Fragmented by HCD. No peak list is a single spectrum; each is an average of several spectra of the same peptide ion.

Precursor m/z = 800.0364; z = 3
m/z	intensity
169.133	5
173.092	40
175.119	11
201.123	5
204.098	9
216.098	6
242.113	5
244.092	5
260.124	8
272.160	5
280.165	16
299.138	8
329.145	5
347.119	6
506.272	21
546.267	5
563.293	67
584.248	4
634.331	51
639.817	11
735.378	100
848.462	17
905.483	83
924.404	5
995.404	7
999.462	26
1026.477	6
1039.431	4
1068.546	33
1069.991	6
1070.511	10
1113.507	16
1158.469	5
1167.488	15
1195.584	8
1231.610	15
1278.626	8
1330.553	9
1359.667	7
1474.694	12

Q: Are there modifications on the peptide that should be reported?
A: Yes, the peptide has deamidation on N10.

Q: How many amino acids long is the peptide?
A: 22 residues in total.

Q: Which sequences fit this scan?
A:
  TASSGDYNKN(deam)QYYGITAGPAYR	0.85
  TASSGDYN(deam)KNQYYGITAGPAYR	0.10
Localization is not certain.

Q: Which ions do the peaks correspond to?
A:
| m/z | ion |
|---|---|
| 173.092 | b2 |
| 175.119 | y1 |
| 216.098 | int(N(deam)Q-CO) |
| 242.113 | b3-H2O |
| 244.092 | int(N(deam)Q) |
| 260.124 | b3 |
| 272.160 | int(GIT) |
| 329.145 | b4-H2O |
| 347.119 | int(SSGD) |
| 506.272 | y4 |
| 546.267 | y5-NH3 |
| 563.293 | y5 |
| 584.248 | b11²⁺ |
| 634.331 | y6 |
| 735.378 | y7 |
| 848.462 | y8 |
| 905.483 | y9 |
| 924.404 | b9 |
| 1026.477 | y18²⁺ |
| 1039.431 | b10 |
| 1068.546 | y10 |
| 1069.991 | y19²⁺ |
| 1070.511 | y19²⁺ isotope |
| 1113.507 | y20²⁺ |
| 1167.488 | b11 |
| 1231.610 | y11 |
| 1330.553 | b12 |
| 1359.667 | y12 |
| 1474.694 | y13 |